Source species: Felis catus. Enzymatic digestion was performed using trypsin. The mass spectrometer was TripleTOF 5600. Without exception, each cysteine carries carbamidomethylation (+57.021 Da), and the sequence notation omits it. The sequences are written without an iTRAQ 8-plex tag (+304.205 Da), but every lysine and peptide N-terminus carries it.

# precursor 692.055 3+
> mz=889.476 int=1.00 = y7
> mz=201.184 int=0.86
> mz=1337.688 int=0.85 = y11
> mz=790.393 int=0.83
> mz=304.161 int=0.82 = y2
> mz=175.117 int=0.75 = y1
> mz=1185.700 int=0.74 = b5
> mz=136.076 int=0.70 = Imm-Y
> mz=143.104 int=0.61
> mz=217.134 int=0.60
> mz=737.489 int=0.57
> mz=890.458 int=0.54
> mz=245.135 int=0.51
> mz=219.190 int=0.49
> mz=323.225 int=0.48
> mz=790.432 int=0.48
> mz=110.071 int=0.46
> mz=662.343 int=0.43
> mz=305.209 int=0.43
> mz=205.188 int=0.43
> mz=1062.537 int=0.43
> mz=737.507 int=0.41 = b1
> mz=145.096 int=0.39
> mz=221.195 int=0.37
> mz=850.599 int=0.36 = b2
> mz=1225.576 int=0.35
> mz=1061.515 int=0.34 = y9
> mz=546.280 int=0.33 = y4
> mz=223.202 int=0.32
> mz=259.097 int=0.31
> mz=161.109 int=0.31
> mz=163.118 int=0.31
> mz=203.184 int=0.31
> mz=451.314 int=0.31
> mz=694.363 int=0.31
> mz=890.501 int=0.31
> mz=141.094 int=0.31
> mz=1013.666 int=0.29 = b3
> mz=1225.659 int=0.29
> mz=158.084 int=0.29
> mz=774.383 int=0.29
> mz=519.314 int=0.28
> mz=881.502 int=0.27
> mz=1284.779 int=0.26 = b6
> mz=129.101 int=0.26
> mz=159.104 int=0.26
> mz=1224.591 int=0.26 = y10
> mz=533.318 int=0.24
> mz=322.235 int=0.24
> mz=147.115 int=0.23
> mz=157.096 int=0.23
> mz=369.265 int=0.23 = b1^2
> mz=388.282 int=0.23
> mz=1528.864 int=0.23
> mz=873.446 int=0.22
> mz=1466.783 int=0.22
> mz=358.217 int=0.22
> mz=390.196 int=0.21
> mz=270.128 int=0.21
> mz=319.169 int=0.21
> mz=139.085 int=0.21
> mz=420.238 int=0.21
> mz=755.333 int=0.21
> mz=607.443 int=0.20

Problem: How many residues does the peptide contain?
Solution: 12 amino acid residues.

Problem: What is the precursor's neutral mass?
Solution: 2073.143 Da, found by subtracting 1.00728 from the m/z and multiplying the difference by 3.

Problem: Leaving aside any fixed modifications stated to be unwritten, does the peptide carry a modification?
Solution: No.

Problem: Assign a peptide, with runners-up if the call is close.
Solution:
* KLYGDVPFIEER | good, 90%

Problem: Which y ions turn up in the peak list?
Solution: y1, y2, y4, y7, y9, y10 and y11.

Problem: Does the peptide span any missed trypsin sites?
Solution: 1, after K1.